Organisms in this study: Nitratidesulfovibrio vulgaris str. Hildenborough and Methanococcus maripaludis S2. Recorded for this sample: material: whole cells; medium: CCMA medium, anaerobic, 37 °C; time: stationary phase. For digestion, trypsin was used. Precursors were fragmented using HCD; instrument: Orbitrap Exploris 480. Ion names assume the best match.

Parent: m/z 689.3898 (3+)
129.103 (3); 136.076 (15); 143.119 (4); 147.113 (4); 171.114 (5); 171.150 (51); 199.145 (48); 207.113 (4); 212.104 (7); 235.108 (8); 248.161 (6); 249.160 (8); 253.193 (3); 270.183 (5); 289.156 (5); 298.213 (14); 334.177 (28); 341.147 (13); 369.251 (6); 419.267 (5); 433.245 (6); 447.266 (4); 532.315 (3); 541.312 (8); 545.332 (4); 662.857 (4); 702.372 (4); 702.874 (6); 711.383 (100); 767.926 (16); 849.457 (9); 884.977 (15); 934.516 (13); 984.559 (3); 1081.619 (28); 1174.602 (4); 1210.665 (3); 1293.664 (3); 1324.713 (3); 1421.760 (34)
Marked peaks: y1 +K at 147.11; y2 +T at 248.16; y5 +PSL at 545.33; y8 +PRW at 984.56; y9 +P at 1081.62; y9^2 at 541.31; y10 +E at 1210.67; y11 +N at 1324.71; y11^2 at 662.86; y12 +P at 1421.76; y12^2 at 711.38; y13^2 +I at 767.93; y14^2 +Y at 849.46; y15^2 +A at 884.98; y16^2 +V at 934.52; b2 +VV at 199.15; b3 +V at 298.21; b4 +A at 369.25; b5 +Y at 532.32; y1-H2O at 129.10; y12-H2O^2 at 702.37; y12-NH3^2 at 702.87; a2 at 171.15; internal-VA-CO at 143.12; internal-VA at 171.11; internal-AY-CO at 207.11; internal-PN at 212.10; internal-AY at 235.11; internal-VVA at 270.18; internal-VAY at 334.18; internal-PNE at 341.15; internal-VVAY at 433.25; internal-VAYI at 447.27; immonium Y at 136.08
Match: VVVAYIPNEPPRWPSLTK [99%]
Modifications: none | Elemental formula: C98H152N24O25 | Calculated mass: 2065.1360 Da | Share of listed intensity explained: 94% | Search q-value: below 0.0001 | From protein: Sulfite reductase, dissimilatory-type subunit beta (dsvB, P45575) | Residues: 301-318